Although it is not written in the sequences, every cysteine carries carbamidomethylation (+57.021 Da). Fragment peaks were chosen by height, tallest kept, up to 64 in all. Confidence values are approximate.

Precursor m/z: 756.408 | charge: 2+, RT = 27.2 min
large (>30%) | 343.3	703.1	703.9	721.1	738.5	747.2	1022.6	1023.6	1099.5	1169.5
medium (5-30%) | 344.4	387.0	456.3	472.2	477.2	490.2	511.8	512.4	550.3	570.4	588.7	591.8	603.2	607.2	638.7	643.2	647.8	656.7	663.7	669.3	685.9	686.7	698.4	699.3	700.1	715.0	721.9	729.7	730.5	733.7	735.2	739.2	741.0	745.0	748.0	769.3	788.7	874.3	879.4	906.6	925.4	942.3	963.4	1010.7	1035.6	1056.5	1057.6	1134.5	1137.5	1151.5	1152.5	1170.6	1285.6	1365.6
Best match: LSSSDPNLQNIPVK, confident
PTMs: none | Elemental formula: C65H110N18O23 | Calculated monoisotopic mass: 1510.7991 Da | Protein match: DNA polymerase I (polA, A0ABT5UP84) | Species: Eubacterium limosum | Order not shown by the fragments: L1-S4, P6-L8, P12-V13
Annotated peaks: y3 at 343.3, y4 at 456.3, b5-H2O at 472.2, b5 at 490.2, y9^2 at 511.8, y5 at 570.4, y6 at 698.4, precursor-H2O^2 at 747.2, b9-NH3 or y8 at 925.4, b9 at 942.3, y9 at 1022.6, y9 iso1 at 1023.6, b10 at 1056.5, b10 iso1 at 1057.6, y10 at 1137.5, b11-H2O at 1151.5, b11-NH3 at 1152.5, b11 at 1169.5, b11 iso1 at 1170.6, b13 at 1365.6

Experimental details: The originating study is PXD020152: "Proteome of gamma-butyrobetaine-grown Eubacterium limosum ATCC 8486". Sample origin: Eubacterium limosum. Conditions of this sample: strain: ATCC 8486; genome: CP019962.1; material: cells; treatment: gamma-butyrobetaine as growth substrate; dose: 50 mM; medium: defined anaerobic low salt medium. The protein sample was treated with trypsin for digestion. Spectra from Orbitrap Fusion. MS2 resolution: low (0.5 m/z tolerance).